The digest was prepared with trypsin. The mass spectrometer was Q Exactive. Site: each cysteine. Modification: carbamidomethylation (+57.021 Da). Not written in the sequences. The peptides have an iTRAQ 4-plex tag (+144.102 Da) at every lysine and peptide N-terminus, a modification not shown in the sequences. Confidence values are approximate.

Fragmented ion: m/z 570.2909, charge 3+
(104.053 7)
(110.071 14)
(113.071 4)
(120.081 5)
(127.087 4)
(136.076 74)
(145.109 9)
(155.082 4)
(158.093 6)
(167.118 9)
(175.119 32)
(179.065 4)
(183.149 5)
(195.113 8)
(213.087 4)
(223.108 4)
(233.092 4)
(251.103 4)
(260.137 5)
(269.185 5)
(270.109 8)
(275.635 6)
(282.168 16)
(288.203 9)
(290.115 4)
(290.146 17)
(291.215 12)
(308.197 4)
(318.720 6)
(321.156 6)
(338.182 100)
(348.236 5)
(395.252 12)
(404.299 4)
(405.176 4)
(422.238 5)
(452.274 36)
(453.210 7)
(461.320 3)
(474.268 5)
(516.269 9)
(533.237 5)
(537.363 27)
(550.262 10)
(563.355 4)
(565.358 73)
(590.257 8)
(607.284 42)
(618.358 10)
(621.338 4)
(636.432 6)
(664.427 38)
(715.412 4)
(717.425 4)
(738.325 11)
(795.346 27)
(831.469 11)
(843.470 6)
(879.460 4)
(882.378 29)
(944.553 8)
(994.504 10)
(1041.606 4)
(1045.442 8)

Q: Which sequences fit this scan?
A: HIGLVYSGMGPDYR [99%]

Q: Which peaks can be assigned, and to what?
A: {"104.05": "imm. M", "110.07": "imm. H", "127.09": "internal GP-CO", "136.08": "imm. Y", "145.11": "whole tag", "155.08": "internal GP", "158.09": "y(1)-NH3", "175.12": "y(1)", "213.09": "internal PD", "223.11": "internal YS-CO", "233.09": "internal YS-H2O", "251.10": "internal YS", "270.11": "internal GPD", "275.64": "y(4)++", "282.17": "b(1)", "321.16": "y(2)-NH3", "338.18": "y(2)", "395.25": "b(2)", "452.27": "b(3)", "453.21": "y(3)", "533.24": "y(4)-NH3", "537.36": "a(4)", "550.26": "y(4)", "565.36": "b(4)", "590.26": "y(5)-NH3", "607.28": "y(5)", "636.43": "a(5)", "664.43": "b(5)", "738.33": "y(6)", "795.35": "y(7)", "882.38": "y(8)", "1045.44": "y(9)"}

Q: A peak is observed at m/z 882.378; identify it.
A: m/z 882.378 = y(8); the last 8 residues (SGMGPDYR), charge 1+.

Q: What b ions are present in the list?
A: b1, b2, b3, b4 and b5.

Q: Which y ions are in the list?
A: y1, y2, y3, y4, y5, y6, y7, y8 and y9.